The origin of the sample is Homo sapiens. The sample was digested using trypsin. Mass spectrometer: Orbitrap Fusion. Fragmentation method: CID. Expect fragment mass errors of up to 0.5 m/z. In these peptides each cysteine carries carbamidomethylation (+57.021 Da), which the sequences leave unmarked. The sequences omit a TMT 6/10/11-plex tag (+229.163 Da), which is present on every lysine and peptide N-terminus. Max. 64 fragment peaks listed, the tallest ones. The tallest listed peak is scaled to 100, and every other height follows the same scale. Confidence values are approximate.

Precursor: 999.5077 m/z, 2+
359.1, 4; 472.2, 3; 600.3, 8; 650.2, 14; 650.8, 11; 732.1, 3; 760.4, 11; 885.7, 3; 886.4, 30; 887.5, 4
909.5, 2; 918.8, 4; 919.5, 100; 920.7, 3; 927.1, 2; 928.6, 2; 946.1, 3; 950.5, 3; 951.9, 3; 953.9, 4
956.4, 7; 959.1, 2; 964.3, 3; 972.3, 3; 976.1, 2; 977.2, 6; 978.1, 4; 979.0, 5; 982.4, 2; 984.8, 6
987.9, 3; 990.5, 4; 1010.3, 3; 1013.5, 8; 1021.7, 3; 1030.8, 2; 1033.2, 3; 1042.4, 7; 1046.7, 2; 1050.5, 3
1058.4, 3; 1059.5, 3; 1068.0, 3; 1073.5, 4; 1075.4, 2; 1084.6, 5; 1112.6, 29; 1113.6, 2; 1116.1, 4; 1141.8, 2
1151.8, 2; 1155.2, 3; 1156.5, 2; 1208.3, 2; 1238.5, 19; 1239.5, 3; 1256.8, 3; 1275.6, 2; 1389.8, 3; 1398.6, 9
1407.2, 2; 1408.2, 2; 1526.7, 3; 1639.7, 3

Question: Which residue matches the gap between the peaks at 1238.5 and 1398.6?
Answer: With a residue mass of 160.0, cysteine (C) with carbamidomethylation matches the gap of 160.1.

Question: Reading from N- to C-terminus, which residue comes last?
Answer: The residue is arginine (R).

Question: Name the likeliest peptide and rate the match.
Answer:
- ELQCPVGVPCQQTPR, probability 0.99

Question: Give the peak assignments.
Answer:
y7	886.4
y9	1042.4
y11	1238.5
y12	1398.6
y13	1526.7
y14	1639.7
b1	359.1
b2	472.2
b3	600.3
b4	760.4
b6	956.4
b7	1013.5
b8	1112.6
a6	928.6
prec-H2O²⁺	990.5
y7 isotope	887.5
b8 isotope	1113.6
y11 isotope	1239.5

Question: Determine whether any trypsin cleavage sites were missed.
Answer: Missed cleavages: none.

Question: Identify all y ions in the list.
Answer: y7, y9, y11, y12, y13 and y14.

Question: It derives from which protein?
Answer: Neurogenic locus notch homolog protein 3 (NOTCH3, Q9UM47), residues 1295 to 1309.